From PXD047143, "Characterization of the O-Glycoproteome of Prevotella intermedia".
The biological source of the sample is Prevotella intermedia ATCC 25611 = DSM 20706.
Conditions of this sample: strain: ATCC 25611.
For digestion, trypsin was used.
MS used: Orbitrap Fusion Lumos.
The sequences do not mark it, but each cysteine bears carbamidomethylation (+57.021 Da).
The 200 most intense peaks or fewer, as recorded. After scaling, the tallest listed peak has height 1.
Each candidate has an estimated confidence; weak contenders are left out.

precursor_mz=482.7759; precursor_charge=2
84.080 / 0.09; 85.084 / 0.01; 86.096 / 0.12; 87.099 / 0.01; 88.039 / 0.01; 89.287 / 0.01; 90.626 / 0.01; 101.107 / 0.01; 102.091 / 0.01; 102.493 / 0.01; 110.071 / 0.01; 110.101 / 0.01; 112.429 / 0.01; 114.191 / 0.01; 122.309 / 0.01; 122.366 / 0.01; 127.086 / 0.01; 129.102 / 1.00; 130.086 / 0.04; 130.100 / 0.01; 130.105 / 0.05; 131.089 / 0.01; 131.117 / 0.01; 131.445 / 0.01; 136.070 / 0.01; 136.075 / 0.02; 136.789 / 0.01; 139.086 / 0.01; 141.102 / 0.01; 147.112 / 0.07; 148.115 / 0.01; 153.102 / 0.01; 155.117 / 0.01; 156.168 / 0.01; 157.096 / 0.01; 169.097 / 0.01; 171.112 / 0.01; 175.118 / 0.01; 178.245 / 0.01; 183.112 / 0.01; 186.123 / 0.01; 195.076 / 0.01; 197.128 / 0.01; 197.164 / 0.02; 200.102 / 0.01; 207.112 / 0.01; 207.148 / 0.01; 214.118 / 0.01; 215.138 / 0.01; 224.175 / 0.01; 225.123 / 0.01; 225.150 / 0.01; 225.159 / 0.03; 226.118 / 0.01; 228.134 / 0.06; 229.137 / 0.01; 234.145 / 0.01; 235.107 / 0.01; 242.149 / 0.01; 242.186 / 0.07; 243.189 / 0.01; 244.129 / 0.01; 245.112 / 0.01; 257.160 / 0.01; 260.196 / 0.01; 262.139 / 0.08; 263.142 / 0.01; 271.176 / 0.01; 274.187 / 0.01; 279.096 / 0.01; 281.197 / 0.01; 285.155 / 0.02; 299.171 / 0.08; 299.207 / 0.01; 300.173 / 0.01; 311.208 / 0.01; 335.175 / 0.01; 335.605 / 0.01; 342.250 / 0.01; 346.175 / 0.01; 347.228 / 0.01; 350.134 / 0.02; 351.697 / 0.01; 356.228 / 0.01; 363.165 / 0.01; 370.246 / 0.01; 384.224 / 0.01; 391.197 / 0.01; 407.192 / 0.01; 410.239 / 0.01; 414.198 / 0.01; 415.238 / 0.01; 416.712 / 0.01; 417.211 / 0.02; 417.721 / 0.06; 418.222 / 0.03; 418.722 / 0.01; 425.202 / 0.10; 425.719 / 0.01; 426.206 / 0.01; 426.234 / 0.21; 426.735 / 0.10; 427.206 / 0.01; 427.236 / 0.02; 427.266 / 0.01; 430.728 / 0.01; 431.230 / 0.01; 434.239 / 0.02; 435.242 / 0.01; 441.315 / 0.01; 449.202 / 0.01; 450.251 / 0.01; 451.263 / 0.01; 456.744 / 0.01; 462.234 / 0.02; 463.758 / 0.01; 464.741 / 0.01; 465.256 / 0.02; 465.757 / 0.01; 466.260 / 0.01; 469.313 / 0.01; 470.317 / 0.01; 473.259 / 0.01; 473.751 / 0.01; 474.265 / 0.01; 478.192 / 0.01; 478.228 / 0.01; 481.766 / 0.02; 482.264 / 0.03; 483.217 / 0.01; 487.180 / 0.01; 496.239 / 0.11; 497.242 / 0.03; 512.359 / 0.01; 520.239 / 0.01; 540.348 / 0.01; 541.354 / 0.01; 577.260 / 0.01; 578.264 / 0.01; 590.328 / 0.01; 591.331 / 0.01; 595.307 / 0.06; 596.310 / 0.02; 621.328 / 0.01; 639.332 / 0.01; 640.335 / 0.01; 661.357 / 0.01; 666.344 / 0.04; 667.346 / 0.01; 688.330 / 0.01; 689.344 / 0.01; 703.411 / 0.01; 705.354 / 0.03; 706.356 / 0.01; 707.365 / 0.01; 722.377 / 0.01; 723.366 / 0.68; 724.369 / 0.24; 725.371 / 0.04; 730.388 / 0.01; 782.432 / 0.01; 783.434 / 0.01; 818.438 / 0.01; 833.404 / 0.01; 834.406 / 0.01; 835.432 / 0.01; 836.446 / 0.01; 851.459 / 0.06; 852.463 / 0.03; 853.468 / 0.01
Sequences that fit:
- LKGAVAYDK (confidence 99%)
Modifications: none
Theoretical neutral mass: 963.5389 Da
Error: -1.7 ppm
Share of listed intensity explained: 86%
Backbone bonds with an ion: 8 of 8
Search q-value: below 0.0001
Measured neutral mass: 963.537 Da
Order taken from the database: none
Assignments:
* 129.102 = y1-H2O
* 723.366 = y7
* 724.369 = y7 M+1
* 426.234 = y8++
* 86.096 = Imm-L/I
* 496.239 = y4
* 425.202 = y3
* 426.735 = y8++ M+1
* 84.080 = Imm-K-NH3
* 262.139 = y2
* 299.171 = int(GAVA)
* 147.112 = y1
* 242.186 = b2
* 228.134 = int(GAV)
* 851.459 = y8
* 417.721 = y8-NH3++
* 595.307 = y5
* 130.105 = y1-H2O M+1
* 666.344 = y6
* 725.371 = y7 M+2
* 130.086 = y1-NH3
* 705.354 = y7-H2O
* 418.222 = y8-NH3++ M+1
* 225.159 = b2-NH3
* 852.463 = y8 M+1
* 497.242 = y4 M+1
* 136.075 = Imm-Y
* 427.236 = y8++ M+2
* 596.310 = y5 M+1
* 350.134 = int(AYD)
* 426.206 = y3 M+1
* 706.356 = y7-H2O M+1
* 242.149 = int(AVA)
* 667.346 = y6 M+1
* 356.228 = int(KGAV)
* 244.129 = y2-H2O
* 101.107 = Imm-K
* 299.207 = b3
* 263.142 = y2 M+1
* 469.313 = b5
* 818.438 = b8
* 853.468 = y8 M+2
* 300.173 = int(GAVA) M+1
* 407.192 = y3-H2O
* 171.112 = int(AV)
* 449.202 = int(VAYD)
* 235.107 = int(AY)
* 540.348 = b6
* 148.115 = y1 M+1
* 243.189 = b2 M+1
* 257.160 = int(KGA)
* 279.096 = int(YD)
* 131.089 = y1-NH3 M+1
* 427.206 = y3 M+2
* 703.411 = b7
* 281.197 = b3-H2O
* 245.112 = y2-NH3
* 370.246 = b4
* 85.084 = Imm-K-NH3 M+1
* 342.250 = a4
* 229.137 = int(GAV) M+1
* 478.228 = y4-H2O
* 541.354 = b6 M+1
* 87.099 = Imm-L/I M+1
* 207.112 = int(AY-CO)
* 441.315 = a5
* 88.039 = Imm-D
* 707.365 = y7-H2O M+2
* 418.722 = y8-NH3++ M+2
* 470.317 = b5 M+1
* 224.175 = b2-H2O
* 186.123 = int(KG)